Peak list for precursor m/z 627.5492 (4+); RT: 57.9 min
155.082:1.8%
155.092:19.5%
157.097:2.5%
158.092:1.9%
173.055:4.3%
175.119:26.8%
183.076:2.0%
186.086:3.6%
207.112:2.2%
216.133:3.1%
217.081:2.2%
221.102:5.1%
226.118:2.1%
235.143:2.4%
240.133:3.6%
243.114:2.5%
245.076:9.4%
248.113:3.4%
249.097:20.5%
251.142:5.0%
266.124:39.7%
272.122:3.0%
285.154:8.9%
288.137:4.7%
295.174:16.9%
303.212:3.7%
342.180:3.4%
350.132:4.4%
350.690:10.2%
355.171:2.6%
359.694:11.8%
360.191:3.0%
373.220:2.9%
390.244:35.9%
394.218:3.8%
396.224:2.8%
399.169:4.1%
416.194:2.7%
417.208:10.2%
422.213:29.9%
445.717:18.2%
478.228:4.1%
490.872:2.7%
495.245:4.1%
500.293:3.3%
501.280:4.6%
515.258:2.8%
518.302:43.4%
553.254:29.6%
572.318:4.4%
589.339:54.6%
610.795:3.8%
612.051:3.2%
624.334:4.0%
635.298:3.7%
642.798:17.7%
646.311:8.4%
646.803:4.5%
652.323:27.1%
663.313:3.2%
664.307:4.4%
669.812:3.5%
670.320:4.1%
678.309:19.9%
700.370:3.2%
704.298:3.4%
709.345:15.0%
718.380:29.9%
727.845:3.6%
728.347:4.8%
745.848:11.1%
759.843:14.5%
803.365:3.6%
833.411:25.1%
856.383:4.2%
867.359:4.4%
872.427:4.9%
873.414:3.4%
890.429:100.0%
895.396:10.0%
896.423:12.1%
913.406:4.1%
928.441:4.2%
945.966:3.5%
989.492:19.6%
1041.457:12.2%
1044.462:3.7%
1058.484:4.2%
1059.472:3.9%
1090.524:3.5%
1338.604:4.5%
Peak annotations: 175.119 is y1 | 303.212 is y2 | 390.244 is y3 | 518.302 is y4 | 589.339 is y5 | 295.174 is y5++ | 718.380 is y6 | 359.694 is y6++ | 240.133 is y6+++ | 833.411 is y7 | 417.208 is y7++ | 890.429 is y8 | 445.717 is y8++ | 989.492 is y9 | 495.245 is y9++ | 1338.604 is y12 | 669.812 is y12++ | 928.441 is y17++ | 266.124 is b2 | 422.213 is b4 | 553.254 is b5 | 652.323 is b6 | 709.345 is b7 | 355.171 is b7++ | 856.383 is b8 | 913.406 is b9 | 1041.457 is b10 | 642.798 is b12++ | 678.309 is b13++ | 759.843 is b14++ | 895.396 is b17++ | 1059.472 is b20++ | 158.092 is y1-NH3 | 373.220 is y3-NH3 | 500.293 is y4-H2O | 501.280 is y4-NH3 | 251.142 is y4-NH3++ | 572.318 is y5-NH3 | 700.370 is y6-H2O | 350.690 is y6-H2O++ | 872.427 is y8-H2O | 873.414 is y8-NH3 | 248.113 is b2-H2O | 249.097 is b2-NH3 | 635.298 is b6-NH3 | 394.218 is a4 | 157.097 is internal GV | 173.055 is internal GD | 186.086 is internal QG | 216.133 is internal SK | 217.081 is internal DE-CO | 245.076 is internal DE | 272.122 is internal VGD | 285.154 is internal QGV | 288.137 is internal GVM | 350.132 is internal DAY | 416.194 is internal QGVM | 478.228 is internal KDAY | 670.320 is y12++ M+1
Hits:
1. HQGVMVGM[+15.9949]GQKDAYVGDEAQSKR [firm]
Calculated mass: 2506.1693 Da
Precursor error: -0.6 ppm
Intensity explained: 84%
Bond coverage: 20 of 22
Observed mass: 2506.168 Da
Order taken from the database: H1-Q2, G3-V4

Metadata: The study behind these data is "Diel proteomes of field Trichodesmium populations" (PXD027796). Experimental condition: organism: Trichodesmium; material: colonies of mixed morphology; setting: open ocean surface, subtropical Atlantic; extract: SDS protein extract, tryptic digest. Enzyme used for proteolysis: trypsin. The mass spectrometer was Q Exactive HF.